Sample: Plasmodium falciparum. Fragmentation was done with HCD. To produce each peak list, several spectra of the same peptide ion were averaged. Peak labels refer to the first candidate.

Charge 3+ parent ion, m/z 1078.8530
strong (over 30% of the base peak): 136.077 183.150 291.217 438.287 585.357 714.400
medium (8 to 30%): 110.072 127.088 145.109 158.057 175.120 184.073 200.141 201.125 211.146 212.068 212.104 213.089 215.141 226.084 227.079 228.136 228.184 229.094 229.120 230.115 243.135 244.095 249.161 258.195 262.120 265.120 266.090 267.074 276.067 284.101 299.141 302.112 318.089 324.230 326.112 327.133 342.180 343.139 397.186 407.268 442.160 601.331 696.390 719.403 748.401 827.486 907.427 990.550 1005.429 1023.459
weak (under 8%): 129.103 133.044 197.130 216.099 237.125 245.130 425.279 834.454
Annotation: y1 +K(+144.10) = 291.22, y2 +F = 438.29, y3 +F = 585.36, y4 +E = 714.40, y5 +I = 827.49, y6 +Y = 990.55, b1 +(+144.10)-I = 258.20, b6 = 907.43, y4-H2O = 696.39, b7-NH3 = 1005.43, int(LNN) = 342.18, int(NNN) = 343.14, immonium C(cam) = 133.04, immonium Y = 136.08, whole tag = 145.11
Interpretation: (+144.10)-INNNFC(+57.02)DLNNNIFNETYYIEFFK(+144.10) (fairly high)
PTMs: an iTRAQ 4-plex tag on the N-terminus, carbamidomethylation on C6 and an iTRAQ 4-plex tag on K23
Theoretical neutral mass: 3233.5372 Da
Explained intensity: 38%